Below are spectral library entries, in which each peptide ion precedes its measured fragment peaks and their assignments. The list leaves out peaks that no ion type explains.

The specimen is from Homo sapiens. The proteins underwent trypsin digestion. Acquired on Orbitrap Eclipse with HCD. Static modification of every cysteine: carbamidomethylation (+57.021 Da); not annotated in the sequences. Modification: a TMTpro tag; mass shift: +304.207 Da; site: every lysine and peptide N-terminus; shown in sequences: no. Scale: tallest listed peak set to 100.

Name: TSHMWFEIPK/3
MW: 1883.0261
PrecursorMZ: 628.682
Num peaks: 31
110.071 11 imm H
120.080 6 imm F
159.091 22 imm W
274.689 9 y2++
277.117 5 internal FE
305.213 8 cleaved tag
306.159 7 internal WF-CO
306.674 6 b3-H2O++
315.679 75 b3++
318.126 4 internal MW
334.154 5 internal WF
381.199 45 b4++
406.260 5 b1
451.318 26 y1
463.195 4 internal WFE
474.238 35 b5++
475.281 5 b2-H2O
493.292 18 b2
547.772 28 b6++
548.370 100 y2
602.355 8 a3
612.293 23 b7++
612.338 4 b3-H2O
630.350 33 b3
661.453 7 y3
733.395 5 a4
761.390 27 b4
790.495 7 y4
937.562 4 y5
947.466 3 b5
1223.576 4 b7
Estimated probability: 0.99

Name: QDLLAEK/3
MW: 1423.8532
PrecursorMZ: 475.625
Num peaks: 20
157.133 2 internal LA-CO
173.092 4 internal AE-CO
185.128 1 internal LA
201.087 2 internal AE
226.163 3 y1++
281.679 4 y2-H2O++
305.214 16 cleaved tag
405.278 2 a1
433.273 13 b1
451.319 38 y1
531.273 1 b2-NH3
548.299 100 b2
562.352 5 y2-H2O
580.362 18 y2
633.388 10 a3
651.399 17 y3
661.383 45 b3
746.472 1 y4-H2O
764.482 2 y4
774.467 6 b4
Estimated probability: 0.98

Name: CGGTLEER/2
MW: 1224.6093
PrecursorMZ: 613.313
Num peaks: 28
112.087 5 imm R-NH3
158.092 14 y1-NH3
175.119 78 y1
216.098 4 internal GGT
286.151 4 y2-H2O
287.135 12 y2-NH3
304.161 100 y2
305.214 6 cleaved tag
416.178 4 y3-NH3
433.204 6 y3
437.250 5 a1
465.245 17 b1
522.267 7 b2
546.288 7 y4
579.288 13 b3
604.306 6 parent-H2O++
647.336 5 y5
652.340 8 a4
662.325 12 b4-H2O
680.336 42 b4
704.357 6 y6
744.353 4 y7-NH3
761.378 23 y7
765.425 7 a5
775.408 4 b5-H2O
793.420 20 b5
894.467 5 a6
922.461 25 b6
Estimated probability: 0.99

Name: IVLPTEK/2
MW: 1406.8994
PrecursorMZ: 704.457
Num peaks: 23
213.160 2 internal VL
305.214 40 cleaved tag
310.139 2 internal PTE-H2O
328.150 3 internal PTE
389.735 2 y4++
390.303 38 a1
418.298 88 b1
451.320 27 y1
489.372 7 a2
517.366 85 b2
562.351 2 y2-H2O
580.362 11 y2
602.456 7 a3
630.451 55 b3
663.399 2 y3-H2O
681.410 8 y3
760.451 6 y4-H2O
778.462 100 y4
828.550 3 b5
873.536 1 y5-H2O
891.546 23 y5
957.592 5 b6
990.614 15 y6
Estimated probability: 0.99